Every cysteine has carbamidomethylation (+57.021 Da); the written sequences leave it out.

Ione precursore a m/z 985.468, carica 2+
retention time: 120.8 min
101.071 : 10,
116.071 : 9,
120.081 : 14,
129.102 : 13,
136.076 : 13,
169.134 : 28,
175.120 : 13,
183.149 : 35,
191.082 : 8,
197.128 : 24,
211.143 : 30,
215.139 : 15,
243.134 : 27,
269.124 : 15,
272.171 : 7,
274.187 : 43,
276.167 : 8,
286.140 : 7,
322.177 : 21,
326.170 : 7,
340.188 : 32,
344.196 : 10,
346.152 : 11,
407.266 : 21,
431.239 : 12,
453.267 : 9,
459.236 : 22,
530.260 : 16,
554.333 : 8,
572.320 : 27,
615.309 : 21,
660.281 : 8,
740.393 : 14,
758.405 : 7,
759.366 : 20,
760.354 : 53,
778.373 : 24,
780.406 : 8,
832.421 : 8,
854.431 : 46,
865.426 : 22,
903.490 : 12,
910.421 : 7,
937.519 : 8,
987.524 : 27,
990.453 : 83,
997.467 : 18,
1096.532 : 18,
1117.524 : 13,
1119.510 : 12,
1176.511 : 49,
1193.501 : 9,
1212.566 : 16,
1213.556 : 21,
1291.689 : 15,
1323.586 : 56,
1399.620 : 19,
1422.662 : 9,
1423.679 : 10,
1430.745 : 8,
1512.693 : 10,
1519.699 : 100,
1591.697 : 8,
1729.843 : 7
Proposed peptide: (pyro)-QPHLIWGADDPPAWMPR
How sure: 0.90
Formula: C92H128N24O23S | Calculated monoisotopic mass: 1968.9305 Da | Share of listed intensity explained: 17% | Bond coverage: 8 of 16 | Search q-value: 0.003 | Observed mass: 1968.921 Da | Order not fixed by the main ion series: Q1-H3, G7-D10, P12-M15
Interpreted peaks:
y(7)	854.431
b(5)	572.320
b(4)	459.236
b(11)	1213.556
y(11)	1212.566
b(6)-H2O	740.393
y(1)	175.120
a(4)	431.239
b(3)	346.152
imm. Q	101.071
b(2)-H2O	191.082
b(6)	758.405
y(2)	272.171

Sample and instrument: The protease used was trypsin. Tandem mass spectra were obtained on Orbitrap Exploris 480 by means of HCD fragmentation.